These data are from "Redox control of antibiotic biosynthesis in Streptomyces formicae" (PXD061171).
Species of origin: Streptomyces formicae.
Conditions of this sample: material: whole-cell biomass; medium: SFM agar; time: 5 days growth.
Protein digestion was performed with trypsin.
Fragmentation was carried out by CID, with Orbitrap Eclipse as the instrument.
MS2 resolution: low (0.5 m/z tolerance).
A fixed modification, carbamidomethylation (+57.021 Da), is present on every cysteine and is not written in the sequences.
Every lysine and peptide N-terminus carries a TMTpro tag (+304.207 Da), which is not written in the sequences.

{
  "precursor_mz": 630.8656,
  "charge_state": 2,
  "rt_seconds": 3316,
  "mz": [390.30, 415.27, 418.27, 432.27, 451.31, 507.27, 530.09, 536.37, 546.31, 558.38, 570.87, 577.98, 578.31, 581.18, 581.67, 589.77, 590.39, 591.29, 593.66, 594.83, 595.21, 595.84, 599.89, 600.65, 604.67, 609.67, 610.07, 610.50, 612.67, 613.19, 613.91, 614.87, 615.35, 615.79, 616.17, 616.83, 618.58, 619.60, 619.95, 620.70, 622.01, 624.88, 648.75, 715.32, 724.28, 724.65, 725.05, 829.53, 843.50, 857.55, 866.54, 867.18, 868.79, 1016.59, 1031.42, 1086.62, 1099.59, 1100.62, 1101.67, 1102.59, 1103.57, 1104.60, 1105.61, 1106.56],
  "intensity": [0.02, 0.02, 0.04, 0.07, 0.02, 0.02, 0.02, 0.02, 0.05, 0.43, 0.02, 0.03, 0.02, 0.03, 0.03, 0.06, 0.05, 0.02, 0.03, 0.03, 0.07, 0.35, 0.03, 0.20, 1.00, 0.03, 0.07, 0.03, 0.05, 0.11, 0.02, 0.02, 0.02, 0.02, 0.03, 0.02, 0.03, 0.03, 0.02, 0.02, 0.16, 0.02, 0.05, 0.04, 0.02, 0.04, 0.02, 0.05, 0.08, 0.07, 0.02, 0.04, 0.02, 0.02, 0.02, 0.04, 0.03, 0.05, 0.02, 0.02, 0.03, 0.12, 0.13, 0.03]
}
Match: LGAPGESGIR
Confidence in the match: 90%
Molecular formula: C48[13C]7H94N14[15N]2O17
Calculated mass: 1259.7158 Da
Precursor mass error: +0.6 ppm
Share of listed intensity explained: 13%
Backbone bonds with an ion: 4 of 9
Protein match: Ig-like domain repeat protein (KY5_3740, A0A291QB17)
Neutral mass: 1259.717 Da
Interpreted peaks:
390.30  a1+
415.27  y4-NH3+
418.27  b1+
432.27  y4+
546.31  b3+
622.01  prec-H2O++
715.32  y7+
829.53  b6+
843.50  y9+
1086.62  b9+